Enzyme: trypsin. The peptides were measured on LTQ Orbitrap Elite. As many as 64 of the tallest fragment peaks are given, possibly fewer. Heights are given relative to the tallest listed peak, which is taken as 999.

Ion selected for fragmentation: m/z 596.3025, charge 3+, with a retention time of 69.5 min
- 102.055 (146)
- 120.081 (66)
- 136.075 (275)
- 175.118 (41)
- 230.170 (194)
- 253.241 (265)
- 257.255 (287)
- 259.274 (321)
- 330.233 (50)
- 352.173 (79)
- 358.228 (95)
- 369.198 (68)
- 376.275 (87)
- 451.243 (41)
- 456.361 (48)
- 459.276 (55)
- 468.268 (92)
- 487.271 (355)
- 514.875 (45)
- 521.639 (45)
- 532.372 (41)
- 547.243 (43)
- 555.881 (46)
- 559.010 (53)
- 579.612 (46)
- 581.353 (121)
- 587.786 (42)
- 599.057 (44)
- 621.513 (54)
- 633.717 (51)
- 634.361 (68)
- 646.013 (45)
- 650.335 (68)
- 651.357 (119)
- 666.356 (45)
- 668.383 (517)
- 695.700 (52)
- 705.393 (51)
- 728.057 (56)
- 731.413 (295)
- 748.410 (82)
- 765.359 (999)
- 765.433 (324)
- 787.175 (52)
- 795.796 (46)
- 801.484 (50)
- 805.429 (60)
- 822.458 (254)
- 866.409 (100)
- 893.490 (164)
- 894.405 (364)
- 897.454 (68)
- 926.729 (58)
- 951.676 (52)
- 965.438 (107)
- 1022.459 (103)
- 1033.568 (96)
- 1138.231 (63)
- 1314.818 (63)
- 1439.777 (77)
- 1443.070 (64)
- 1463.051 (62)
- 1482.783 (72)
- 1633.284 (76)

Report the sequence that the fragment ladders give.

Precursor m/z 596.3025, charge 3+, neutral mass 1785.886 Da.

y series | from C-terminus | start H2O + H+ (19.018):
y1 175.118: +156.100 = R
y2 369.198: +194.080 = H(+57.02)
y3 468.268: +99.070 = V
y4 581.353: +113.085 = L/I
y5 668.383: +87.030 = S
y6 765.433: +97.050 = P
y7 822.458: +57.025 = G
y8 893.490: +71.032 = A
Delta (MH+ - last y): 893.40 = a gap, left open

The b series is read from the N-terminus and starts from a proton (1.007):
b1 358.228: +357.221 = Q with the terminal +229.16
b2 487.271: +129.043 = E
b3 650.335: +163.064 = Y
b4 765.359: +115.024 = D
b5 894.405: +129.046 = E
b6 965.438: +71.033 = A
b7 1022.459: +57.021 = G

Matched to (+229.16)-QEYDEAGPSIVH(+57.02)R, 1785.885 Da calc. The masses do not tell L from I, so that choice is not read from the ladders.

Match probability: 0.90
Identified fragments: 102.06 E immonium, 136.08 Y immonium, 175.12 y1, 230.17 whole tag, 330.23 a1, 352.17 y2-NH3, 358.23 b1, 369.20 y2, 451.24 y3-NH3, 459.28 a2, 468.27 y3, 487.27 b2, 581.35 y4, 650.34 b3, 651.36 y5-NH3, 668.38 y5, 748.41 y6-NH3, 765.36 b4, 765.43 y6, 805.43 y7-NH3, 822.46 y7, 866.41 a5, 893.49 y8, 894.41 b5, 965.44 b6, 1022.46 b7